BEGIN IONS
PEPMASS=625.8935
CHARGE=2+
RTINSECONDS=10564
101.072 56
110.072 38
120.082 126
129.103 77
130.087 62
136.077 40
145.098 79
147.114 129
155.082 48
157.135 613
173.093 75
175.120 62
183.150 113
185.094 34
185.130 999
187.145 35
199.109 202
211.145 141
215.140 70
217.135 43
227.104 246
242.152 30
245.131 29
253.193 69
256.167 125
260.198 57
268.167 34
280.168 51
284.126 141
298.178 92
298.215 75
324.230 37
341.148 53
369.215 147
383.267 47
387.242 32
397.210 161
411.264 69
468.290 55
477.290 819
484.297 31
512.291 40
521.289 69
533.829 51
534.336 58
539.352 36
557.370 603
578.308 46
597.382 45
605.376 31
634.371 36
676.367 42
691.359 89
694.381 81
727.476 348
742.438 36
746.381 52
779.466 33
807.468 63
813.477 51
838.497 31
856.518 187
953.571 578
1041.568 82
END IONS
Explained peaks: y1-H2O+ (129.103), y1-NH3+ (130.087), y1+ (147.114), a2+ (157.135), int. LP-CO (183.150), int. PS (185.094), b2+ (185.130), int. PE-CO (199.109), int. LP (211.145), int. PE (227.104), y2+ (260.198), int. GIP (268.167), int. IPS-H2O (280.168), int. PEG (284.126), int. IPS (298.178), b3+ (298.215), int. LLP (324.230), int. LPEG (397.210), int. IPSL (411.264), y9-H2O++ (468.290), y9++ (477.290), y10++ (533.829), y10++ M+1 (534.336), y5+ (557.370), y7+ (727.476), y8+ (856.518), y9+ (953.571)
Candidates, best first:
  ALLPEGIPSLLK, 0.99
Mods: none
Molecular formula: C59H103N13O16
Calculated monoisotopic mass: 1249.7646 Da
Error: +6.3 ppm
Intensity explained: 74%
Bonds covered: 7 of 11
Source protein: Microsomal triglyceride transfer protein large subunit (MTTP, P55157)
Position in protein: 480-491
Measured neutral mass: 1249.772 Da
Residues the ladder does not order: A1-L2, G6-I7, P8-L10

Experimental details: Derived from Homo sapiens. Fragmentation was carried out by HCD.